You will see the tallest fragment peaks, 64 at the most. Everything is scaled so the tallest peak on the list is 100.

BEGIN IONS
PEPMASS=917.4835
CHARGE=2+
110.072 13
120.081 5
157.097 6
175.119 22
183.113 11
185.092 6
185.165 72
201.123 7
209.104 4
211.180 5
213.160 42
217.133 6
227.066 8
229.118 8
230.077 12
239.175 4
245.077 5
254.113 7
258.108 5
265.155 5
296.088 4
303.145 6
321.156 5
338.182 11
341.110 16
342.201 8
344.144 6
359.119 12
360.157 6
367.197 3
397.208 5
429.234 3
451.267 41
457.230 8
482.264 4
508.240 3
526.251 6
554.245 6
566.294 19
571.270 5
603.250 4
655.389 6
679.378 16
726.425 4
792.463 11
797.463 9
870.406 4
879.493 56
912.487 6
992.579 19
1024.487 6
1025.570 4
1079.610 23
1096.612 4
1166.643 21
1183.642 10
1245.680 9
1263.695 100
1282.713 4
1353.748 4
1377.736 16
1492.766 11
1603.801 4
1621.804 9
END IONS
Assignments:
175.119 y1+ +R
338.182 y2+ +Y
451.267 y3+ +I
566.294 y4+ +D
679.378 y5+ +L
792.463 y6+ +L
879.493 y7+ +S
992.579 y8+ +I
1079.610 y9+ +S
1166.643 y10+ +S
1263.695 y11+ +P
1377.736 y12+ +N
1492.766 y13+ +D
1621.804 y14+ +E
213.160 b2+ +LV
342.201 b3+ +E
457.230 b4+ +D
571.270 b5+ +N
321.156 y2-NH3+
1245.680 y11-H2O+
1603.801 y14-H2O+
554.245 b5-NH3+
1024.487 b10-H2O+
185.165 a2+
429.234 a4+
157.097 int PS-CO
183.113 int SI-H2O
185.092 int PS
201.123 int SI
227.066 int ED-H2O
229.118 int VE
230.077 int DN
245.077 int ED
341.110 int EDN-H2O
344.144 int VED
359.119 int EDN
Match: LVEDNPSSISLLDIYR
Estimated confidence: 0.99
Modified residues: none
Bonds covered: 14 of 15
Measured neutral mass: 1832.952 Da
Order not fixed by the main ion series: L1-V2

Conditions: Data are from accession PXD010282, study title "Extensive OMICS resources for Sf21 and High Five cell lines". Organisms in this study: Spodoptera frugiperda and Trichoplusia ni. Sample conditions: strain: Sf21; material: cells; extract: tryptic peptides, high pH reversed-phase prefractionated; method: MaxQuant Andromeda peak list, HCD FTMS. enzyme=trypsin. Where isotope peaks gave a fragment's charge, it was converted to its singly charged m/z.